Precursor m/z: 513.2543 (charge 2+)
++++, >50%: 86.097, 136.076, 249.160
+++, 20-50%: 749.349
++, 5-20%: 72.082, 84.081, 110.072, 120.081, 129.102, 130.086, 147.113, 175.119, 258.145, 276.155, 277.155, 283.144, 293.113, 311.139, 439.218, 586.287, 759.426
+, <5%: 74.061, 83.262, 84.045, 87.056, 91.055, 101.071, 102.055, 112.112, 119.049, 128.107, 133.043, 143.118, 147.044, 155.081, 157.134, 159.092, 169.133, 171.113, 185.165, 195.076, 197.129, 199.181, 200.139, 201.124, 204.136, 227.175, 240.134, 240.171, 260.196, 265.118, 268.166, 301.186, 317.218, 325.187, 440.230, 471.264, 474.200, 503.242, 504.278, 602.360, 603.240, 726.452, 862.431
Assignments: 84.045 -> immonium E-H2O; 84.081 -> immonium K-NH3; 86.097 -> immonium L/I; 102.055 -> immonium E; 120.081 -> immonium F; 129.102 -> y1-H2O; 130.086 -> y1-NH3; 136.076 -> immonium Y; 147.113 -> y1; 249.160 -> a2; 258.145 -> y2-H2O; 265.118 -> int(YE-CO); 276.155 -> y2; 277.155 -> b2; 283.144 -> int(YF-CO); 293.113 -> int(YE); 311.139 -> int(YF); 439.218 -> y3; 474.200 -> int(YFY); 586.287 -> y4; 603.240 -> int(YFYE); 749.349 -> y5; 862.431 -> y6
Top hit: YIYFYEK (confidence 0.99)
Modified residues: none | Monoisotopic mass: 1024.4906 Da | Precursor mass error: +3.4 ppm | Share of listed intensity explained: 79% | Bonds covered: 6 of 6 | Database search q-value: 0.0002 | Observed mass: 1024.494 Da

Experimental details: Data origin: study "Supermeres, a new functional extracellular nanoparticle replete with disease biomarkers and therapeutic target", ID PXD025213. The sample material stems from Homo sapiens. The protease here was trypsin. Instrument: Q Exactive Plus (fragmentation by HCD).